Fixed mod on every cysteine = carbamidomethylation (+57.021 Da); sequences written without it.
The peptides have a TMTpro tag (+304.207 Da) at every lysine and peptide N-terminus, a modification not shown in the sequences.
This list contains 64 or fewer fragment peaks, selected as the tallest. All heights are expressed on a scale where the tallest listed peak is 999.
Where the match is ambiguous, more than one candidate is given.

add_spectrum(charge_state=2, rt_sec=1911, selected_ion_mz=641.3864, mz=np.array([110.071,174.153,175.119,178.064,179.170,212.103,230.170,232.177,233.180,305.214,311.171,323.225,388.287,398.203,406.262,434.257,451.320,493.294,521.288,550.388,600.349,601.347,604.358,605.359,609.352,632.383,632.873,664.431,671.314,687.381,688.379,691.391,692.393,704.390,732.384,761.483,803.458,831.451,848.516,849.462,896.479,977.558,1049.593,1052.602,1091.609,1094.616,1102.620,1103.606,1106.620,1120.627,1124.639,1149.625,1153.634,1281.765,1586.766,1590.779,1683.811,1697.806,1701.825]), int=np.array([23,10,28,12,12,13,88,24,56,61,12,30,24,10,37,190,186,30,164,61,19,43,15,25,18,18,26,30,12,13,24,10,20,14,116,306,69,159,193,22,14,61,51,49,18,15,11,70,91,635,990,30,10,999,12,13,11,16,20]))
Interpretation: ESGGPVK (80%)
Observed mass: 1280.758 Da
Annotation: precursor at 1281.765; y(5) at 761.483; y(6) at 848.516; b(1) at 434.257; y(1) at 451.320; b(2) at 521.288; b(6) at 831.451; b(5) at 732.384; a(6) at 803.458; y(2) at 550.388; whole tag at 305.214; a(1) at 406.262; a(2) at 493.294; precursor-NH3++ at 632.873; precursor-H2O++ at 632.383; a(5) at 704.390; int(GGP) at 212.103; int(GGPV) at 311.171

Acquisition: Sample source (organism): Rattus norvegicus. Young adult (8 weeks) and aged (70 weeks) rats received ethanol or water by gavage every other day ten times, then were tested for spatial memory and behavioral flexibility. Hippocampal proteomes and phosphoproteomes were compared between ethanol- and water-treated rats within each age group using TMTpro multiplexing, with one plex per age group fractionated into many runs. The sample: material: hippocampus; time: aged (70 weeks old at start); tmt mix: ethanol gavage and water gavage rats; fraction: 23. Proteins were subjected to digestion with trypsin. The instrument in this experiment was Q Exactive HF.